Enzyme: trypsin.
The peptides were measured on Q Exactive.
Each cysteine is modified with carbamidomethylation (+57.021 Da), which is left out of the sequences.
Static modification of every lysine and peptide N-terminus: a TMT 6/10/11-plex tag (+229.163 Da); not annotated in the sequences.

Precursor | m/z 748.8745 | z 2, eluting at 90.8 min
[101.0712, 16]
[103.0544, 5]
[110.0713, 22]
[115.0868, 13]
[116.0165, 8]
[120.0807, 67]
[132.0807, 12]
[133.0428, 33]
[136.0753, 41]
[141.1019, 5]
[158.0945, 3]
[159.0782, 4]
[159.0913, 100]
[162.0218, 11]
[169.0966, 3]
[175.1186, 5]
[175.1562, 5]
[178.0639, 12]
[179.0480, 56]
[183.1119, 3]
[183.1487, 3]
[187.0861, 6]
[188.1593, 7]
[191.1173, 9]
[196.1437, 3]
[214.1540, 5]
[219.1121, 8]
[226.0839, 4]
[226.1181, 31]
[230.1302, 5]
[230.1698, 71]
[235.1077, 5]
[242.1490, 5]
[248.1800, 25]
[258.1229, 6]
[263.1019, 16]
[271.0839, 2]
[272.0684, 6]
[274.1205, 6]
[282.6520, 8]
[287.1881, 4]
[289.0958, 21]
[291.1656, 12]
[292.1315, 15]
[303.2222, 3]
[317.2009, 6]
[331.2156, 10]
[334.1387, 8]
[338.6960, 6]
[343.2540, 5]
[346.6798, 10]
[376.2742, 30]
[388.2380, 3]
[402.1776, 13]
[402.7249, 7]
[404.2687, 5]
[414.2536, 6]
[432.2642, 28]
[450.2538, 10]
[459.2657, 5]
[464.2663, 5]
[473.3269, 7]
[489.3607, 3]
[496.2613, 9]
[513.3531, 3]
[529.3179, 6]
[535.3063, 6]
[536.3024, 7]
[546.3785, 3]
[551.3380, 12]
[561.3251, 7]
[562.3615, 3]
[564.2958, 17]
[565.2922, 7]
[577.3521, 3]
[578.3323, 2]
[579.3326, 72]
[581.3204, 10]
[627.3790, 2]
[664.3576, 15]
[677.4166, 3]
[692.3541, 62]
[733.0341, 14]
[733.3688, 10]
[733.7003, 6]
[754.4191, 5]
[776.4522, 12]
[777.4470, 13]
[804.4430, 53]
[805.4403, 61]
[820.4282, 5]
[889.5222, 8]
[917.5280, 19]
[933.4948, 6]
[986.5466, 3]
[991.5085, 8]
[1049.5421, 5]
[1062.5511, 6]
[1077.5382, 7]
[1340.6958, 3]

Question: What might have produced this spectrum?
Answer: {"TTFPQLCQLC": "high, 99%"}

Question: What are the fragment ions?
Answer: [(179.05, "y1"), (292.13, "y2"), (331.22, "b1"), (432.26, "b2"), (579.33, "b3"), (804.44, "b5"), (917.53, "b6"), (274.12, "y2-18"), (402.18, "y3-18"), (414.25, "b2-18"), (561.33, "b3-18"), (303.22, "a1"), (404.27, "a2"), (551.34, "a3"), (776.45, "a5"), (101.07, "imm Q"), (120.08, "imm F"), (133.04, "imm C(cam)"), (230.17, "whole tag")]

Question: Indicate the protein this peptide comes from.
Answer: Serotransferrin (TF, A0ABI7XZV6), residues 184 to 193.

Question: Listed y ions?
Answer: y1 and y2.

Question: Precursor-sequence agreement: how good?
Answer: Theoretical m/z 748.8756; mass error -1.4 ppm.